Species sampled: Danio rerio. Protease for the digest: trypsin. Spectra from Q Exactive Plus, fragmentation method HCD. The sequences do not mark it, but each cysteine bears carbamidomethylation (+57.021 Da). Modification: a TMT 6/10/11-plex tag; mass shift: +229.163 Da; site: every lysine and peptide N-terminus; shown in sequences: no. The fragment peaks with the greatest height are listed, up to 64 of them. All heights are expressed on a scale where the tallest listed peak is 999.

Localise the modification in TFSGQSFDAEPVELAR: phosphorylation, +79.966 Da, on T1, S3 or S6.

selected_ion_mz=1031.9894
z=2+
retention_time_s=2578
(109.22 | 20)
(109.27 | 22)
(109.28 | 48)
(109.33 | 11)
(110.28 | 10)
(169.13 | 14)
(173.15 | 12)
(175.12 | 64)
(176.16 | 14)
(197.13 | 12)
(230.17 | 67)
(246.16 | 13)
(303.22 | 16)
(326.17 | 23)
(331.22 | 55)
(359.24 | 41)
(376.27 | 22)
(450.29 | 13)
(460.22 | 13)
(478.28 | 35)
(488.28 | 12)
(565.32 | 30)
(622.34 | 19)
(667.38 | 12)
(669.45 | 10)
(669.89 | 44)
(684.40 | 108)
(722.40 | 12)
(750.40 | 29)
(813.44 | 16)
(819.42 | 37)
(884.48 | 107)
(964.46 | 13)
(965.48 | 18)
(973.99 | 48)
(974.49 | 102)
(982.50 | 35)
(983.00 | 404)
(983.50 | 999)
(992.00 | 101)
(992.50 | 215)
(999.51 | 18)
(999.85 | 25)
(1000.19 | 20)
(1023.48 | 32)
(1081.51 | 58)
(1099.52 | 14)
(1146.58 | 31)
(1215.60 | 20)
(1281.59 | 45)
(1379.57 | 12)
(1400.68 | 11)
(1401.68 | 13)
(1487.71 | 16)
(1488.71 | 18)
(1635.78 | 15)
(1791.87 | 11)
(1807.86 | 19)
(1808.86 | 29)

Judged by b3 at 565.32, b4 at 622.34 and b5 at 750.40, the fit is to S6 and not to S3. b1 at 331.22, b2 at 478.28 and b3 at 565.32: consistent with S6, not with T1. Assigned site S6: TFSGQS[+79.9663]FDAEPVELAR.

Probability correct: 0.99
Fragment annotation: y1 (175.12) | y2 (246.16) | y3 (359.24) | y4 (488.28) | y6 (684.40) | y7 (813.44) | y8 (884.48) | y9 (999.51) | y10 (1146.58) | b1 (331.22) | b2 (478.28) | b3 (565.32) | b4 (622.34) | b5 (750.40) | b10 (1379.57) | y6-NH3 (667.38) | y11-H3PO4 (1215.60) | y13-H3PO4 (1400.68) | y14-H3PO4 (1487.71) | b6-H3PO4 (819.42) | b8-H3PO4 (1081.51) | b10-H3PO4 (1281.59) | a1 (303.22) | a2 (450.29) | a5 (722.40) | parent-H3PO4(2+) (983.00) | parent-NH3(2+) (1023.48) | int(EPV) (326.17) | tag ion (230.17) | y13-H3PO4 iso1 (1401.68) | y14-H3PO4 iso1 (1488.71)